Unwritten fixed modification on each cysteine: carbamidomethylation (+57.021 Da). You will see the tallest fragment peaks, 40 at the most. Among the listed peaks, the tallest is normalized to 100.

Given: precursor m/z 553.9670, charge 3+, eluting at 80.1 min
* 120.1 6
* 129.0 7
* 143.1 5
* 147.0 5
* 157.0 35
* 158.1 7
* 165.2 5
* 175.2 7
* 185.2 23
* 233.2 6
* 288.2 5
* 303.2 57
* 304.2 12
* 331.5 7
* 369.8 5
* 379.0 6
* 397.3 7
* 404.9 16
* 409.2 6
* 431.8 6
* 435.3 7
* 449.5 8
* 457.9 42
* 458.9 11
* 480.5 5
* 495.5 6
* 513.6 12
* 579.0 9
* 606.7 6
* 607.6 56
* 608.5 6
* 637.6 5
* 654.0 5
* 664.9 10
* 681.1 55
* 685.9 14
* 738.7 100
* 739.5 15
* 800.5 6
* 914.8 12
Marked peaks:
* 175.2 = y1
* 331.5 = y2
* 914.8 = y7
* 457.9 = y7++
* 579.0 = y9++
* 681.1 = y11++
* 738.7 = y12++
* 185.2 = b2
* 513.6 = y8-H2O++
* 607.6 = y4 or y10++
* 120.1 = imm. F
Best match: AIDFGIEPPLFERR, probability 0.99
Elemental formula: C77H118N20O21; Theoretical neutral mass: 1658.8780 Da; Mass error: +0.7 ppm; Share of listed intensity explained: 53%; Bonds covered: 6 of 13; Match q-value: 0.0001; Measured neutral mass: 1658.879 Da; Residues the ladder does not order: A1-I2, F4-G5, I6-E7, P8-E12

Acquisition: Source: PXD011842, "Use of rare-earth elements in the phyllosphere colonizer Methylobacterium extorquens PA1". Source organism: Methylorubrum extorquens PA1. Sample conditions: strain: PA1; material: bacterial cells. The protease used was trypsin. Instrument = Orbitrap Fusion; fragmentation = HCD. Expect fragment mass errors of up to 0.5 m/z.